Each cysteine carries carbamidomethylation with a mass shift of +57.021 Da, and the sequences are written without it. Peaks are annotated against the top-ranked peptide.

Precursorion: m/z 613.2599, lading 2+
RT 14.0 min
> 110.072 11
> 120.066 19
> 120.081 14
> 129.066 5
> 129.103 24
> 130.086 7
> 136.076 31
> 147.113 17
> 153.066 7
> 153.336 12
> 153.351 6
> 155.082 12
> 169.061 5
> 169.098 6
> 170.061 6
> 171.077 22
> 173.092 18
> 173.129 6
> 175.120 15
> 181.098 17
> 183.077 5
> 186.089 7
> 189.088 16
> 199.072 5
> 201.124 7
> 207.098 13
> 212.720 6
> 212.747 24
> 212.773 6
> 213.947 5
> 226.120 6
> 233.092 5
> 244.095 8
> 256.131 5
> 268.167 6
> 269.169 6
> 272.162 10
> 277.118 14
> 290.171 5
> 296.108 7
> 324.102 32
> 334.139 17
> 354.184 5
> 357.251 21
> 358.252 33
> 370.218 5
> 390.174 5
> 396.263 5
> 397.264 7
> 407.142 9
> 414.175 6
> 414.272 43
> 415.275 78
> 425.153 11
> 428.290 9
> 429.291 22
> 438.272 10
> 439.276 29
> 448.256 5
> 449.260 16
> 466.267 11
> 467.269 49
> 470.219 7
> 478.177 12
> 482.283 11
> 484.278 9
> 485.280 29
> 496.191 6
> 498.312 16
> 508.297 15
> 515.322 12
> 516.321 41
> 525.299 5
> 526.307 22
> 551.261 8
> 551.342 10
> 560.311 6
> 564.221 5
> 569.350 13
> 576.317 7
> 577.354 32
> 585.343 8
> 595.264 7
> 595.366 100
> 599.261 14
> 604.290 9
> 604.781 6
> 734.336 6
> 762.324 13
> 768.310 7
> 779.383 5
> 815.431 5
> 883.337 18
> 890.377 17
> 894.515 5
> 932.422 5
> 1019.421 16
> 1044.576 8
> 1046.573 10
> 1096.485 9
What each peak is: 120.066 is y1 +T | 207.098 is y2 +S | 186.089 is b2 +GQ | 470.219 is b4 +FH | 599.261 is b5 +E | 762.324 is b6 +Y | 890.377 is b7 +Q | 1019.421 is b8 +E | 189.088 is y2-H2O | 169.061 is b2-NH3 | 110.072 is immonium H | 120.081 is immonium F | 136.076 is immonium Y
Proposed peptide: GQFHEYQEST 90%
PTMs: none; Mass error: +0.4 ppm; Intensity explained: 13%; Bond coverage: 7 of 9; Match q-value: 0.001; Protein match: small monomeric GTPase (rab5c, Q7ZVP2); Species: Danio rerio; Neutral mass: 1224.505 Da; Termini: one end was not made by the enzyme; Stretches of unproven order: G1-Q2, F3-H4

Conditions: Sample: Danio rerio. Cleavage enzyme: trypsin. Tandem mass spectra were obtained on Q Exactive HF by means of HCD fragmentation.